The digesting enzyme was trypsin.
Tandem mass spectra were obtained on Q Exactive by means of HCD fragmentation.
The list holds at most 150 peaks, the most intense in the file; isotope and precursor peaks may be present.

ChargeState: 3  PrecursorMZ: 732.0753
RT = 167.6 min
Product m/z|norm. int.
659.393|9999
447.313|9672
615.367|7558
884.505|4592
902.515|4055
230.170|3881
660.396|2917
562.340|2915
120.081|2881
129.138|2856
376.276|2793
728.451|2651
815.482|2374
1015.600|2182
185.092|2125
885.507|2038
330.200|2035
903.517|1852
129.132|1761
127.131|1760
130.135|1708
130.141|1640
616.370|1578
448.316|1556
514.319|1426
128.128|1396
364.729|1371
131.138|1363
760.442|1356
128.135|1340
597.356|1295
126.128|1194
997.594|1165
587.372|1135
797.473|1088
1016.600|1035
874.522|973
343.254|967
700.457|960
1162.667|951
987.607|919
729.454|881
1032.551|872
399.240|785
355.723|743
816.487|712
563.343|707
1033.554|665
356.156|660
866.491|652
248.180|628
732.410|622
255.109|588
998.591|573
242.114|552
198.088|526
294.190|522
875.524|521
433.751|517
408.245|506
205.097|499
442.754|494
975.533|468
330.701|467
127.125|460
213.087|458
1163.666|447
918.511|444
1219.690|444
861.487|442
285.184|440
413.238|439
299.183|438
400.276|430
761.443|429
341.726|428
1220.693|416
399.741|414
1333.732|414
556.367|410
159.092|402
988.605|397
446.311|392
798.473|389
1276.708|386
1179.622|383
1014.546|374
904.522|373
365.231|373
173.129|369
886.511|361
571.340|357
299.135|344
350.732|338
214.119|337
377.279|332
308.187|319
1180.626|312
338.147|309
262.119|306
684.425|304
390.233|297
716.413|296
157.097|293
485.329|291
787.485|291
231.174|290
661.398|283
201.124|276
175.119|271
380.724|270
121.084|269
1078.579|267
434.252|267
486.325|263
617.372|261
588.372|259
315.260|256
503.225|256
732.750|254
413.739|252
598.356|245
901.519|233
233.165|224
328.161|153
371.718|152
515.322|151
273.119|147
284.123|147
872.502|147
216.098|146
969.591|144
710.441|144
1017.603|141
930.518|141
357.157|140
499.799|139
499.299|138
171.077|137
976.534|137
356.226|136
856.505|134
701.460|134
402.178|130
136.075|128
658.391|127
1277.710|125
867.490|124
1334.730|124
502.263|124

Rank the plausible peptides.
1) (+229.16)-LGNTISSLFGGGTTPDAK(+229.16)	99%

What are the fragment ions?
[(120.081, "imm F"), (121.084, "imm F isotope"), (126.128, "reporter ion"), (127.125, "reporter ion"), (127.131, "reporter ion"), (128.128, "reporter ion"), (128.135, "reporter ion"), (129.132, "reporter ion"), (129.138, "reporter ion"), (130.135, "reporter ion"), (130.141, "reporter ion"), (131.138, "reporter ion"), (173.129, "int(IS-CO)"), (185.092, "int(PD-CO)"), (198.088, "int(NT-H2O)"), (201.124, "int(IS)"), (205.097, "int(FG)"), (213.087, "int(PD)"), (216.098, "int(NT)"), (230.170, "cleaved tag"), (231.174, "cleaved tag isotope"), (255.109, "int(GNT-H2O)"), (262.119, "int(FGG)"), (273.119, "int(GNT)"), (284.123, "int(PDA)"), (315.260, "a1"), (330.200, "y4 2+"), (330.701, "y4 2+ isotope"), (343.254, "b1"), (371.718, "y5-H2O 2+"), (376.276, "y1"), (377.279, "y1 isotope"), (380.724, "y5 2+"), (400.276, "b2"), (447.313, "y2"), (448.316, "y2 isotope"), (486.325, "a3"), (514.319, "b3"), (515.322, "b3 isotope"), (562.340, "y3"), (563.343, "y3 isotope"), (587.372, "a4"), (588.372, "a4 isotope"), (597.356, "b4-H2O"), (598.356, "b4-H2O isotope"), (615.367, "b4"), (616.370, "b4 isotope"), (617.372, "b4 2nd isotope"), (659.393, "y4"), (660.396, "y4 isotope"), (661.398, "y4 2nd isotope"), (700.457, "a5"), (701.460, "a5 isotope"), (710.441, "b5-H2O"), (728.451, "b5"), (729.454, "b5 isotope"), (760.442, "y5"), (761.443, "y5 isotope"), (787.485, "a6"), (797.473, "b6-H2O"), (798.473, "b6-H2O isotope"), (815.482, "b6"), (816.487, "b6 isotope"), (861.487, "y6"), (874.522, "a7"), (875.524, "a7 isotope"), (884.505, "b7-H2O"), (885.507, "b7-H2O isotope"), (886.511, "b7-H2O 2nd isotope"), (902.515, "b7"), (903.517, "b7 isotope"), (904.522, "b7 2nd isotope"), (918.511, "y7"), (975.533, "y8"), (976.534, "y8 isotope"), (987.607, "a8"), (988.605, "a8 isotope"), (997.594, "b8-H2O"), (998.591, "b8-H2O isotope"), (1014.546, "y9-H2O"), (1015.600, "b8"), (1016.600, "b8 isotope"), (1017.603, "b8 2nd isotope"), (1032.551, "y9"), (1033.554, "y9 isotope"), (1162.667, "b9"), (1163.666, "b9 isotope"), (1179.622, "y10"), (1180.626, "y10 isotope"), (1219.690, "b10"), (1220.693, "b10 isotope"), (1276.708, "b11"), (1277.710, "b11 isotope"), (1333.732, "b12"), (1334.730, "b12 isotope")]

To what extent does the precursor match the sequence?
Calculation gives m/z 732.0755, hence an error of -0.3 ppm.

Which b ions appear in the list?
b1, b2, b3, b4, b5, b6, b7, b8, b9, b10, b11 and b12.

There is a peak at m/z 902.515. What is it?
The peak at m/z 902.515 is b7: the first 7 residues (LGNTISS), charge 1+.

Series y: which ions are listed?
y1, y2, y3, y4, y5, y6, y7, y8, y9 and y10.